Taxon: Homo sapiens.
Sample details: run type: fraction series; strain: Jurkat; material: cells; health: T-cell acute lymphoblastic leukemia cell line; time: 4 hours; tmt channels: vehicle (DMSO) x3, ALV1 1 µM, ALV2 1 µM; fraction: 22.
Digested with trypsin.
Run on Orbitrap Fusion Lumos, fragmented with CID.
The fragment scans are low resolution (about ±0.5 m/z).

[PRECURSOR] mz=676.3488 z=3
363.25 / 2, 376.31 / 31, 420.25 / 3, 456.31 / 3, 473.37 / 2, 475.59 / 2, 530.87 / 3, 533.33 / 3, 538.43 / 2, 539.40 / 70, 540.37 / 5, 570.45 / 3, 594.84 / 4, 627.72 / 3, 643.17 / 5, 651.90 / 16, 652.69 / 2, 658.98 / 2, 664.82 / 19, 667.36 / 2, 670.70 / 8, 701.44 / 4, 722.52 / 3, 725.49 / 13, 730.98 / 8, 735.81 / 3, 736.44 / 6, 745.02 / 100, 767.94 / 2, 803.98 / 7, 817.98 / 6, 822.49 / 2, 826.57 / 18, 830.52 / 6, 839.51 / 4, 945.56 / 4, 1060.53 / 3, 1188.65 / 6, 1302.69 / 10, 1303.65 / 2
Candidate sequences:
#1 [TMT6plex]-ILNMEDDQNWYK[TMT6plex], 99%
Mods: a TMT 6/10/11-plex tag on the N-terminus and a TMT 6/10/11-plex tag on K12
Molecular formula: C85[13C]8H141N19[15N]2O27S
Explained intensity: 79%
Bond coverage: 10 of 11
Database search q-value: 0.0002
Measured neutral mass: 2026.025 Da
Ion assignments: 363.25: y3++; 376.31: y1; 420.25: y4++; 456.31: b2; 473.37: b6++; 530.87: b7++; 539.40: y2; 540.37: y2 13C; 570.45: b3; 594.84: b8++; 651.90: b9++; 701.44: b4; 725.49: y3; 745.02: b10++; 822.49: y4-NH3; 826.57: b11++; 830.52: b5; 839.51: y4; 945.56: b6; 1060.53: b7; 1188.65: b8; 1302.69: b9; 1303.65: b9 13C